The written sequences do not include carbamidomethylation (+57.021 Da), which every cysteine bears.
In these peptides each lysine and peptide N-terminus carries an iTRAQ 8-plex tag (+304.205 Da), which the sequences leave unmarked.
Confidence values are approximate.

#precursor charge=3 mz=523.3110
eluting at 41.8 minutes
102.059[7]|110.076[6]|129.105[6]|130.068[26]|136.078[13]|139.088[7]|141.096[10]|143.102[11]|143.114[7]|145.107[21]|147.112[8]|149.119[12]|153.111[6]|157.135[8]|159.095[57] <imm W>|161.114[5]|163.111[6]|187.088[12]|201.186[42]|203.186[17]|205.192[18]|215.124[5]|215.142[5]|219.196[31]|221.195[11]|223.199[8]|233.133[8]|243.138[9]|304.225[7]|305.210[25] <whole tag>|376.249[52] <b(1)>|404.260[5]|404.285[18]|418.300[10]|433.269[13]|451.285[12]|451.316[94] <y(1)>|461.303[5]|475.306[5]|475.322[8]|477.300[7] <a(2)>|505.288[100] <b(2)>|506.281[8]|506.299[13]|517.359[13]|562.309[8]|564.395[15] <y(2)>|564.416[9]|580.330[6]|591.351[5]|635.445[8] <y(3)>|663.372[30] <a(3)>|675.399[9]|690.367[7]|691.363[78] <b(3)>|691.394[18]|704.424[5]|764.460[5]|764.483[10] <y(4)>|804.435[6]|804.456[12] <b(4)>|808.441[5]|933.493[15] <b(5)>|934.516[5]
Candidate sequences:
#1 AEWIEAIK 99%
Formula: C59[13C]14H118N16[15N]2O19 | Theoretical neutral mass: 1566.9231 Da | Precursor error: -7.6 ppm | Bond coverage: 7 of 7 | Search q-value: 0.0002 | Organism: Felis catus | Neutral mass: 1566.911 Da

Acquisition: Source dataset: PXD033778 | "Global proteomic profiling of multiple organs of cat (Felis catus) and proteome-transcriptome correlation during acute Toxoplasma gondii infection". Organism of origin: Felis catus. Enzymatic digestion was performed using trypsin. For these measurements the instrument was TripleTOF 5600.